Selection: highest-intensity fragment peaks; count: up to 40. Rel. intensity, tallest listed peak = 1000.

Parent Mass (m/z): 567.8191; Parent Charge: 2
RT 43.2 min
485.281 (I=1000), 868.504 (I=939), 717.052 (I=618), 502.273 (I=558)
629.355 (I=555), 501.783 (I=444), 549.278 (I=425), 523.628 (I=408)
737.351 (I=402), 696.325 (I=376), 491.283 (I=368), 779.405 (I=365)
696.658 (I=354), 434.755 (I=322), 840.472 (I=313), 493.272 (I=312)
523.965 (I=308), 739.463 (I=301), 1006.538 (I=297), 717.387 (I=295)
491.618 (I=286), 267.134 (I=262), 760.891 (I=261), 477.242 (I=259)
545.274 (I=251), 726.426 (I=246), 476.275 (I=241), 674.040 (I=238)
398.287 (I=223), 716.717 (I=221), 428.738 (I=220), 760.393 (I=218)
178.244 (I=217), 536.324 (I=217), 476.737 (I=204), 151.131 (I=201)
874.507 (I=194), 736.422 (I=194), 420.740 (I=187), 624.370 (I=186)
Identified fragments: 267.134: y2 +TF, 737.351: y6, 1006.538: y8 +RL, 398.287: b3 +KRL, 739.463: b6 +PPF, 868.504: b7 +E, 434.755: b7++, 485.281: b8++ +T, 476.275: b8-H2O++
Call: KRLPPFETF 99%
Chemical formula: C55H83N13O13; Calculated monoisotopic mass: 1133.6233 Da; Error: +0.3 ppm; Matched intensity: 30%; Bonds covered: 5 of 8; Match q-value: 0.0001; Organism: Homo sapiens; Precursor neutral mass: 1133.624 Da

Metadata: Sample species: Homo sapiens. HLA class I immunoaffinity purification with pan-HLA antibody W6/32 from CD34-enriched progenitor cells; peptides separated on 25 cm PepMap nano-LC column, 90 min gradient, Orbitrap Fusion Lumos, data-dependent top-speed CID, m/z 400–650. No protease digestion was performed before the peptides were measured. MS2 fragmentation method: CID.